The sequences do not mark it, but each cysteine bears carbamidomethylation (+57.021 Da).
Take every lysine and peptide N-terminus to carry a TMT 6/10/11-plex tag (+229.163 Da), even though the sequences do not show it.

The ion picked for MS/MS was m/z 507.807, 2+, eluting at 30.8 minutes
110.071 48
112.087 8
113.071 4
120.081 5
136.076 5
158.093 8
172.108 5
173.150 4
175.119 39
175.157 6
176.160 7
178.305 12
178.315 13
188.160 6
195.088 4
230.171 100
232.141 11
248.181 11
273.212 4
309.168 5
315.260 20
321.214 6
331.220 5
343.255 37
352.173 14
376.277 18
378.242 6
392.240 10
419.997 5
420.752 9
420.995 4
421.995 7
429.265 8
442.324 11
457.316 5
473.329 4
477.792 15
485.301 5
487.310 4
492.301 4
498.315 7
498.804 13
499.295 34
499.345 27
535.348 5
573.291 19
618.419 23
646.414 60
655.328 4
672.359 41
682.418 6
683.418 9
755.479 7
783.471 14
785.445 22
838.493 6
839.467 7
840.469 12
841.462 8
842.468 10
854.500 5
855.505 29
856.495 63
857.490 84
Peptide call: IVGFHGR
Chance of being right: 60%
Runners-up: LVGFHGR 35%
I/L variants: identical fragment masses.
Peak annotations (top candidate):
- H immonium, 110.071
- R-NH3 immonium, 112.087
- F immonium, 120.081
- y1-NH3, 158.093
- y1, 175.119
- internal HG, 195.088
- intact tag, 230.171
- y2, 232.141
- a1, 315.260
- b1, 343.255
- y3-NH3, 352.173
- b5++, 392.240
- b6++, 420.752
- b2, 442.324
- prec-H2O++, 498.804
- prec-NH3++, 499.295
- b3, 499.345
- y5, 573.291
- a4, 618.419
- b4, 646.414
- y6-NH3, 655.328
- y6, 672.359
- a5, 755.479
- b5, 783.471

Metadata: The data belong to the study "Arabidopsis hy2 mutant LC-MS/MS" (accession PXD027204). The sample was taken from Arabidopsis thaliana. Enzyme: trypsin. MS/MS on Orbitrap Fusion Lumos, fragmentation by HCD.